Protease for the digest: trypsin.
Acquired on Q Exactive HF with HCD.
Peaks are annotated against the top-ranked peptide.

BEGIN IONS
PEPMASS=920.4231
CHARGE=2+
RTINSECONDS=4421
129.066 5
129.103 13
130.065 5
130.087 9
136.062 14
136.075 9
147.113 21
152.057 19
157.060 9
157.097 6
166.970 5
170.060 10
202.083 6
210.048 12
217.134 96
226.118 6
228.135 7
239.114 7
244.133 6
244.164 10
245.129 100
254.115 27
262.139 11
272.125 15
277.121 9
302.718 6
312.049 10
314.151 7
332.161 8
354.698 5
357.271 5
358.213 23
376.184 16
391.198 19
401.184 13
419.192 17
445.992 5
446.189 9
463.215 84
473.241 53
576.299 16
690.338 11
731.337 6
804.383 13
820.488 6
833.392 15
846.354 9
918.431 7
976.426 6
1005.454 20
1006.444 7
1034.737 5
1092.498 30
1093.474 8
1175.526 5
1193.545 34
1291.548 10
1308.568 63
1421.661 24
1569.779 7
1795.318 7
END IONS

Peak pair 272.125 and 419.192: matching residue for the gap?
That is a gap of 147.067, so it matches phenylalanine (F) (residue mass 147.068).

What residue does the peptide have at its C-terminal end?
Lysine, i.e. K.

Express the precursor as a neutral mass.
By the relation M = (m/z − 1.00728) × 2, M is 1838.832 Da.

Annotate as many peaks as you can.
129.103 = y1-H2O+ | 130.087 = y1-NH3+ | 147.113 = y1+ | 157.060 = b2-H2O+ | 202.083 = int(SN) | 217.134 = int(PF-CO) | 228.135 = int(NI) | 244.133 = a3+ | 245.129 = int(PF) | 254.115 = b3-H2O+ | 262.139 = y2+ | 272.125 = b3+ | 314.151 = int(SPF-H2O) | 332.161 = int(SPF) | 358.213 = int(PFL) | 376.184 = y3+ | 391.198 = a4+ | 401.184 = b4-H2O+ | 419.192 = b4+ | 446.189 = y4-NH3+ | 463.215 = y4+ | 473.241 = int(PFLD) | 576.299 = y5+ | 690.338 = y6+ | 804.383 = y7+ | 833.392 = y15++ | 918.431 = y8+ | 1005.454 = y9+ | 1092.498 = y10+ | 1175.526 = y11-H2O+ | 1193.545 = y11+ | 1291.548 = y12-NH3+ | 1308.568 = y12+ | 1421.661 = y13+

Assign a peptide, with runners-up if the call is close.
#1 SSPFLDTSSNNNISNDK, probability 99%

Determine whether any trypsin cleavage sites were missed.
None were missed.